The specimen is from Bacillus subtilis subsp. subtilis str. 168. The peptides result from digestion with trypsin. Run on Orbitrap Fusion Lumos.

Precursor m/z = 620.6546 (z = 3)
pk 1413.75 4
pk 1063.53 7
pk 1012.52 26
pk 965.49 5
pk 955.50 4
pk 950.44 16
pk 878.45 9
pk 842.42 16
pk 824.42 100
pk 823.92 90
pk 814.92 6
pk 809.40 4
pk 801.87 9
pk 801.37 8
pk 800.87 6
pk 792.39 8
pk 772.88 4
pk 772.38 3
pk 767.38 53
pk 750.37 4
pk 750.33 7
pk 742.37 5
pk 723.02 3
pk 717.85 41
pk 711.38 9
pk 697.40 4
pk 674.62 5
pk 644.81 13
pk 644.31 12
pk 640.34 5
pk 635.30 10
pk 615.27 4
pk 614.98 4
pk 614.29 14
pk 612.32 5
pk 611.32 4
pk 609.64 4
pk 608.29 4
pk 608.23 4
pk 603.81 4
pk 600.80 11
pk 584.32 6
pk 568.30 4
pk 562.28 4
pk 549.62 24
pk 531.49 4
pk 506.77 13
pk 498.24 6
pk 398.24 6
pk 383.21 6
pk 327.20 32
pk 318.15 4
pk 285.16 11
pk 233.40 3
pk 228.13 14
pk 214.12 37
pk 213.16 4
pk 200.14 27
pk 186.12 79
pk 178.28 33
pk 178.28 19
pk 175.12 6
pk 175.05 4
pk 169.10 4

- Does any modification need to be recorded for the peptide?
  No, none to report.

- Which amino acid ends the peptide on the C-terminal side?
  R (arginine).

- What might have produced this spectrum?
  NVLVFSHLSIDHDAHR (99%)

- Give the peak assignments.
  175.12 y1 | 186.12 a2 | 213.16 int. VL | 214.12 b2 | 318.15 y5²⁺ | 327.20 b3 | 383.21 y3 | 498.24 y4 | 549.62 y14³⁺ | 600.80 y10²⁺ | 614.98 precursor-NH3³⁺ | 635.30 y5 | 644.31 y11²⁺ | 644.81 y11²⁺ iso1 | 717.85 y12²⁺ | 750.33 y6 | 767.38 y13²⁺ | 814.92 y14-H2O²⁺ | 823.92 y14²⁺ | 824.42 y14²⁺ iso1 | 950.44 y8 | 1063.53 y9